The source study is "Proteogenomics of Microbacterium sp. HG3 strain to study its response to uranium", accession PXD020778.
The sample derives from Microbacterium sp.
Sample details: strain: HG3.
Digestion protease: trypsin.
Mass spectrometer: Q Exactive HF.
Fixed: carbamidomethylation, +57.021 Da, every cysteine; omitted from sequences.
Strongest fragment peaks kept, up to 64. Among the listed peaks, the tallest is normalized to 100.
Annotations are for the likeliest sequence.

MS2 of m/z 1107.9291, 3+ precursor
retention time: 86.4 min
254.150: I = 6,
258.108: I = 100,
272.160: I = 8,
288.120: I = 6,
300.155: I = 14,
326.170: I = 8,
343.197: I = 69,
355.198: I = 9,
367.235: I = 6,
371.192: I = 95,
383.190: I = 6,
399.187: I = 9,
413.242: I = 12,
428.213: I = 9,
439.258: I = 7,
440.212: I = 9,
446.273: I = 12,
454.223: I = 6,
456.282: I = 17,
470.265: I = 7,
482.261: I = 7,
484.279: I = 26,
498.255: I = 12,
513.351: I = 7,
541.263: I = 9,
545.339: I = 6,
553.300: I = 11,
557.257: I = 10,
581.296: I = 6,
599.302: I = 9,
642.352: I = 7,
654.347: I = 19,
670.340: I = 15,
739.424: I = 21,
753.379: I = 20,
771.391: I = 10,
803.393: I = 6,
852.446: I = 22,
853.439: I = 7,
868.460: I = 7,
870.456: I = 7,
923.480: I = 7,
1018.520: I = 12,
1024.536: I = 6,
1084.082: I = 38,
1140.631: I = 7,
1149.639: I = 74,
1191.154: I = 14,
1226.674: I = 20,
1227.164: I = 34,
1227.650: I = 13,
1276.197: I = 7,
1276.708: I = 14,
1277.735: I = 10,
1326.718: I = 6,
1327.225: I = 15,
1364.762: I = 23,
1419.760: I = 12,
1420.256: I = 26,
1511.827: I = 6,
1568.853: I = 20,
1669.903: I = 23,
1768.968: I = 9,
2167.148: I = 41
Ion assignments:
254.150,internal TVA-H2O
258.108,b3
272.160,internal TVA
288.120,internal GET
300.155,internal ADI
343.197,a4
371.192,b4
399.187,internal PATE
413.242,internal ADII
446.273,y4
456.282,a5
484.279,b5
498.255,internal PATEV
545.339,y5
599.302,internal PATEVT
670.340,b7
739.424,y7
753.379,b8-H2O
771.391,b8
852.446,b9-H2O
868.460,y8
870.456,b9
923.480,b10-H2O
1024.536,b11-H2O
1084.082,y21++
1140.631,y22++
1149.639,y11
1191.154,y23++
1226.674,y24++
1227.650,b25++
1276.197,y25++
1276.708,y25++ 13C
1277.735,y12
1326.718,y26++
1327.225,y26++ 13C
1364.762,y13
1419.760,y28++
1420.256,y28++ 13C
1511.827,y14
1568.853,y15
1669.903,y16
1768.968,y17
2167.148,y21
Candidate sequences:
* AADIIGETVATIPATEVTGFSKPALEGHVGTLR (secure, 99%)
PTMs: none
Formula: C147H241N39O48
Calculated mass: 3320.7616 Da
Mass error: +1.2 ppm
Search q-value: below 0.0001
Protein match: Purine-nucleoside phosphorylase (NMQ05_06340, A0ACD4BA13)
Neutral mass: 3320.765 Da